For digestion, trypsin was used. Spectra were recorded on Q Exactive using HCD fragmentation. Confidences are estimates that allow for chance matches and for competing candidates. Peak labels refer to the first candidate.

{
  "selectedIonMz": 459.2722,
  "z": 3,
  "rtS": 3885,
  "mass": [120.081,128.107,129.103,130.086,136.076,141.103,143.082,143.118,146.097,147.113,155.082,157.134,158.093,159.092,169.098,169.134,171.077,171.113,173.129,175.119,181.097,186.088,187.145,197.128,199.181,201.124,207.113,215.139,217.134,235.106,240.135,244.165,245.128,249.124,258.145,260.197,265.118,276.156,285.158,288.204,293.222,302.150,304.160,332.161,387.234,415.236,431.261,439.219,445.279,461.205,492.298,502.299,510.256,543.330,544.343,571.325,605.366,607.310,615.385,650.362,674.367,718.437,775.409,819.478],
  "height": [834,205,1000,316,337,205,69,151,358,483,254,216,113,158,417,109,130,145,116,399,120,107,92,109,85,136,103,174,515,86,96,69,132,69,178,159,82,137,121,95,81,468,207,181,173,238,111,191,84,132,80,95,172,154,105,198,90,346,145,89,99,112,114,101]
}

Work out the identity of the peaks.
129.103: y1-H2O
120.081: Imm-F
147.113: y1
302.150: int(PGF)
607.310: y5
136.076: Imm-Y
130.086: y1-NH3
415.236: int(PGFL)
304.160: y5²⁺
439.219: y3
332.161: int(PAY)
258.145: y2-H2O
510.256: y4
543.330: b5
276.156: y2
461.205: int(PAYE)

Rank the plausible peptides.
IKPGFLIPAYEK, probability 0.99

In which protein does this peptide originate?
Flagellar filament outer layer protein (flaA, Q73M00), residues 133 to 144.

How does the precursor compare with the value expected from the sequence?
The theoretical m/z is 459.2710, which gives an error of +2.6 ppm.